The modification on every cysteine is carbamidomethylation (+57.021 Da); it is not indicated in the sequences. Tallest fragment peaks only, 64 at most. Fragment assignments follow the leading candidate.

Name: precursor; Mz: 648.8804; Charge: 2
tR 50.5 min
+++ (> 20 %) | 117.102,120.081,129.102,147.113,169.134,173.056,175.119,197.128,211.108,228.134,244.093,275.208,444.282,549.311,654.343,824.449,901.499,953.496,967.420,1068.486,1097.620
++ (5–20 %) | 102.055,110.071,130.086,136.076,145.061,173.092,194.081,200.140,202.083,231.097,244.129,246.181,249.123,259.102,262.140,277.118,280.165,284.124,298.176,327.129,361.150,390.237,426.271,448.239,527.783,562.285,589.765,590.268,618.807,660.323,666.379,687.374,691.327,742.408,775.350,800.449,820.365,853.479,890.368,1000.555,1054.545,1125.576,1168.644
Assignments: 147.113 [y(1)], 246.181 [y(2)], 444.282 [y(4)], 687.374 [y(6)], 800.449 [y(7)], 901.499 [y(8)], 1000.555 [y(9)], 1097.620 [y(10)], 549.311 [y(10) 2+], 1168.644 [y(11)], 200.140 [b(2)], 853.479 [b(8)], 129.102 [y(1)-H2O], 130.086 [y(1)-NH3], 426.271 [y(4)-H2O], 280.165 [b(3)-NH3], 298.176 [int PVT], 654.343 [int PVTLQD]
Proposed peptide: KAPVTLQDPTVK (99%)
Mods: none; Molecular formula: C58H101N15O18; Calculated monoisotopic mass: 1295.7449 Da; Precursor mass error: +1.0 ppm; Share of listed intensity explained: 35%; Bonds covered: 9 of 11; Precursor neutral mass: 1295.746 Da

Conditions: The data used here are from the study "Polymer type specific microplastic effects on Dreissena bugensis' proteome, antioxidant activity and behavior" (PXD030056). Organism(s): Dreissena rostriformis bugensis. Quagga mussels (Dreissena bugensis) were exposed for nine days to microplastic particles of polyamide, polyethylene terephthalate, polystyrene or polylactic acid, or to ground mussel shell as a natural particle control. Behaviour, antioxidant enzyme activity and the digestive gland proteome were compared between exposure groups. Recorded for this sample: material: digestive gland. The peptides come from proteins digested with trypsin. The data come from Q Exactive HF-X.